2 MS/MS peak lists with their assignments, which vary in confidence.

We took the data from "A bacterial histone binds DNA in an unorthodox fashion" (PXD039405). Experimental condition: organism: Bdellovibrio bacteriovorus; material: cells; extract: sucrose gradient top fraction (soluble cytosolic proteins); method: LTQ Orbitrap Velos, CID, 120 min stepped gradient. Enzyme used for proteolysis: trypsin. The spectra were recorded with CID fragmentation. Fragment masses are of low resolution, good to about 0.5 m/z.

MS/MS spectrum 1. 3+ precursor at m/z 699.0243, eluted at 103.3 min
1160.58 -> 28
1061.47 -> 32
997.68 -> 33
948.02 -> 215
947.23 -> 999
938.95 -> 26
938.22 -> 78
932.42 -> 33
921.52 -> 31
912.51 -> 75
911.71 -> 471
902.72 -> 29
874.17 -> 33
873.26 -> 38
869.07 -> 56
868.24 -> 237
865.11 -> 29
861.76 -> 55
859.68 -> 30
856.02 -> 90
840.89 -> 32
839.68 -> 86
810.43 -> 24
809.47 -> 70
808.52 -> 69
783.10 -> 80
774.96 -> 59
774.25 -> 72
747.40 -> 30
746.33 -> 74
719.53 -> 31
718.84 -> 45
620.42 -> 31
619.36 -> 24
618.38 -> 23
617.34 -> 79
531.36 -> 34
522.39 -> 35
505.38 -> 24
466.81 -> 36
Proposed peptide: TTASGLQYIVEK[+58.0055]EGTGASPK (confidence 70%); or anything else (confidence 30%)
Fragment annotation: 617.34 (y7); 618.38 (y7 isotope); 718.84 (y13++); 746.33 (y8); 747.40 (y8 isotope); 783.10 (y14++); 839.68 (y15++); 868.24 (y16++); 911.71 (y17++); 932.42 (y9); 947.23 (y18++); 997.68 (y19++); 1061.47 (y10); 1160.58 (y11)

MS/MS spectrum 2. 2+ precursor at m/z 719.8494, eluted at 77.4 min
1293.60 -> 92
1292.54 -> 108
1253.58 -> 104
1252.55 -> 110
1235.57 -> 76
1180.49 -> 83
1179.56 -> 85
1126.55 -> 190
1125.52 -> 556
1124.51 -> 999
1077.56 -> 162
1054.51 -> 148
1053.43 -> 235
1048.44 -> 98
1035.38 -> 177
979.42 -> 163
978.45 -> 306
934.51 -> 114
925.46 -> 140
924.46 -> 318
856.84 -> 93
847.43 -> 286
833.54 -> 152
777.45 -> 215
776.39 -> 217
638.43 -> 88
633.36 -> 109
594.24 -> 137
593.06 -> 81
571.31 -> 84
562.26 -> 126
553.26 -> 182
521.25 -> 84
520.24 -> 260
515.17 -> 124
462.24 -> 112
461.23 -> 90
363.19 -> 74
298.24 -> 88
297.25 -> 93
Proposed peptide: K[+58.0055]QAEFQEEMLK (confidence 75%); or anything else (confidence 25%)
Fragment annotation: 297.25 (b2-H2O); 515.17 (b4); 520.24 (y4); 521.25 (y4 isotope); 924.46 (y7); 925.46 (y7 isotope); 1048.44 (b8); 1053.43 (y8); 1054.51 (y8 isotope); 1124.51 (y9); 1125.52 (y9 isotope); 1179.56 (b9); 1235.57 (y10-NH3); 1252.55 (y10); 1253.58 (y10 isotope); 1292.54 (b10); 1293.60 (b10 isotope)